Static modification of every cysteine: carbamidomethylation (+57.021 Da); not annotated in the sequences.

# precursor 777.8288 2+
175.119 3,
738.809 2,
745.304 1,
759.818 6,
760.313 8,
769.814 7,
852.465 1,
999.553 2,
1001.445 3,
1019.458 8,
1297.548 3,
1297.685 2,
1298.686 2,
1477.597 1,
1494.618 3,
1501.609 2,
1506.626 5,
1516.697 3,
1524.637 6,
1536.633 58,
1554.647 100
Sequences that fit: {"QEYDESGPSIVHR and a calcium ion in place of two protons (+37.947 Da), position not fixed by the fragments": "40%"}
Fragment annotation: 175.12 (y1); 852.47 (y8); 1001.45 (y9-H2O); 1019.46 (y9); 1297.55 (y11); 1554.65 (precursor)

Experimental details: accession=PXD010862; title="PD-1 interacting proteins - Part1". Species of origin: Mus musculus. Recorded for this sample: material: CD4+ effector T cells; extract: Strep-Tactin affinity purification of PD-1 complexes. The enzyme used for digestion was trypsin. Note that the instrument was Orbitrap Fusion Lumos. Where isotope peaks gave a fragment's charge, it was converted to its singly charged m/z.